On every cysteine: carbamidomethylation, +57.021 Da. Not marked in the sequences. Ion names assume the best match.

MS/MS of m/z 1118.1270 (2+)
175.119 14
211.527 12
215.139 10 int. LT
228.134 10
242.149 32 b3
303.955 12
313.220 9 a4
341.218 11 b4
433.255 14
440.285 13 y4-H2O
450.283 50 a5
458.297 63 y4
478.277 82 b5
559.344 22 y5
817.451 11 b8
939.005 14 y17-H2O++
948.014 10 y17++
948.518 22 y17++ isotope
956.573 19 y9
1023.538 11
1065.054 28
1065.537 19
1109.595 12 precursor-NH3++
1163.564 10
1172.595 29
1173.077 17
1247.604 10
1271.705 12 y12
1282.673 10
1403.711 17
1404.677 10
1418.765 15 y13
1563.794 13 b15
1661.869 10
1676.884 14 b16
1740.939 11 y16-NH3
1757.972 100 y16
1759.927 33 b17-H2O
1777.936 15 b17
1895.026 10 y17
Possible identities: {"GIAVHPELFSIDNGLLTPTLK": "90%"}
Elemental formula: C103H167N25O30
Precursor error: +3.7 ppm
Intensity explained: 72%
Backbone bonds with an ion: 9 of 20
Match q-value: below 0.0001
Protein match: Long-chain-fatty-acid--CoA ligase 1 (Acsl1, P41216)
Taxon: Mus musculus
Precursor neutral mass: 2234.239 Da

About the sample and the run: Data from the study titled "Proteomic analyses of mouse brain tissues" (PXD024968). Source organism: Mus musculus. Cleavage enzyme: trypsin. Spectra from Q Exactive HF, fragmentation method HCD.